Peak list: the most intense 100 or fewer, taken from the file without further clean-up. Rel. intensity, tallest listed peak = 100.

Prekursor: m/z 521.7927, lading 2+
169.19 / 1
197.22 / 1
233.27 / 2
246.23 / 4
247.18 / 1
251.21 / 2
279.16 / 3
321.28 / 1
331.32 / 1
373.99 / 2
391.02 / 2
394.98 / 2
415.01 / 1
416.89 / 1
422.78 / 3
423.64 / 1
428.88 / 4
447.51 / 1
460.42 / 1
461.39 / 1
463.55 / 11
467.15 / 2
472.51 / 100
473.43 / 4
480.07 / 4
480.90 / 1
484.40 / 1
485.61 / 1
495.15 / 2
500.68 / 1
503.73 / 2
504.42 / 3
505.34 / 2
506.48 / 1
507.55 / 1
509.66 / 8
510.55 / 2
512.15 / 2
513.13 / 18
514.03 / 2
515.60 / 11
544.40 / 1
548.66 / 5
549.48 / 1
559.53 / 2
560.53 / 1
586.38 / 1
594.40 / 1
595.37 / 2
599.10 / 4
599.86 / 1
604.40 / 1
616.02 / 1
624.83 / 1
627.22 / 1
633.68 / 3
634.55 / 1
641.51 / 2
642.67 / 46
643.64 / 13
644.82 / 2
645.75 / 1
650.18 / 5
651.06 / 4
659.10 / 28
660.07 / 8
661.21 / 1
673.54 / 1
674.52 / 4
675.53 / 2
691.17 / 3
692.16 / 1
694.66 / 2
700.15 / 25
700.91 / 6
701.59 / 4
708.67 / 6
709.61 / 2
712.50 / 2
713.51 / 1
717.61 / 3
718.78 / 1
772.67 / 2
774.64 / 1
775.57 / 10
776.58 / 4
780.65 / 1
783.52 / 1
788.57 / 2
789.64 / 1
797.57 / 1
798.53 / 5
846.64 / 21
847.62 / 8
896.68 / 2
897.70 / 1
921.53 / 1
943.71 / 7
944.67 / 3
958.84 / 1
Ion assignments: y5+ 559.53, y6+ 674.52, y7+ 775.57, y8+ 846.64, y9+ 943.71, y9++ 472.51, y9-H2O++ 463.55, prec-H2O++ 513.13, y5+ isotope 560.53, y6+ isotope 675.53, y7+ isotope 776.58, y8+ isotope 847.62, y9+ isotope 944.67
Assignment: VPATDVEAIK (firm)
Modified residues: none
Chemical formula: C46H79N11O16
Theoretical neutral mass: 1041.5706 Da
Precursor error: +0.2 ppm
Share of listed intensity explained: 40%
Bonds covered: 5 of 9
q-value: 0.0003
Observed mass: 1041.571 Da
Residues whose order the peaks leave open: V6-K10

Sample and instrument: The sample was prepared from Selaginella moellendorffii. Sample details: run type: fraction series; material: green tissue; extract: native protein extract, size exclusion chromatography; fraction: SEC fraction 26. Peptides were produced with trypsin as the protease. The mass spectrometer used for acquisition was Orbitrap Fusion Lumos. MS2 resolution: low (0.5 m/z tolerance).